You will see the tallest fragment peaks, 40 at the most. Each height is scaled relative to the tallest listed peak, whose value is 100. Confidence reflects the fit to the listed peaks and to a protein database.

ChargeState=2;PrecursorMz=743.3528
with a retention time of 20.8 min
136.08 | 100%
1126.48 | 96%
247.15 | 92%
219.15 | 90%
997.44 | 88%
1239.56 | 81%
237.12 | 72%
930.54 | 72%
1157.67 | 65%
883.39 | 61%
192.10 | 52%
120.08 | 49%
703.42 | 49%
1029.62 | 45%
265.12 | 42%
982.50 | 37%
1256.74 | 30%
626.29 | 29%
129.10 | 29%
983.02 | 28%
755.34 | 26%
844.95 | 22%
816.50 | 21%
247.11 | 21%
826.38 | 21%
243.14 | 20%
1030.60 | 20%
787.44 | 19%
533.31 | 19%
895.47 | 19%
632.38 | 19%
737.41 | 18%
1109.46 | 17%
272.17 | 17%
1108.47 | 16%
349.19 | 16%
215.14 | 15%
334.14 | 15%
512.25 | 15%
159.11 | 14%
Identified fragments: 120.08 Imm-F; 136.08 Imm-Y; 215.14 int IE-CO; 219.15 a2; 243.14 int IE; 247.15 b2; 349.19 y3; 512.25 y4; 626.29 y5; 755.34 y6; 826.38 y7; 883.39 y8; 997.44 y9; 1108.47 y10-H2O; 1109.46 y10-NH3; 1126.48 y10; 1239.56 y11
Best match: FVIENGAENYSSR (probable, 90%)
PTMs: none
Molecular formula: C64H96N18O23
Calculated mass: 1484.6896 Da
Error: +1.0 ppm
Backbone bonds with an ion: 9 of 12
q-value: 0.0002
Protein match: Transcription termination factor Rho (rho, A0A4V0YRD9)
Residues: 145-157
Observed mass: 1484.691 Da
Looks chimeric with: YTSSTDTSEVQVNLAVEKTR, 3+, precursor 743.38. Ions: 265.12 b2; 533.31 y4; 632.38 y5; 703.42 y6; 816.50 y7; 930.54 y8; 1157.67 y10; 1256.74 y11

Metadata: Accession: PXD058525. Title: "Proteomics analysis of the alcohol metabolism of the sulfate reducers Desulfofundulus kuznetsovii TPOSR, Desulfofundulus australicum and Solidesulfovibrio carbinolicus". Recorded for this sample: material: cells; genotype: wild type; treatment: electron donor: ethanol; dose: 20 mM; medium: sulfate basal medium with cobalt and vitamin B12; time: mid-exponential phase. Peptides were produced with trypsin as the protease. Setup: Orbitrap Exploris 480, HCD.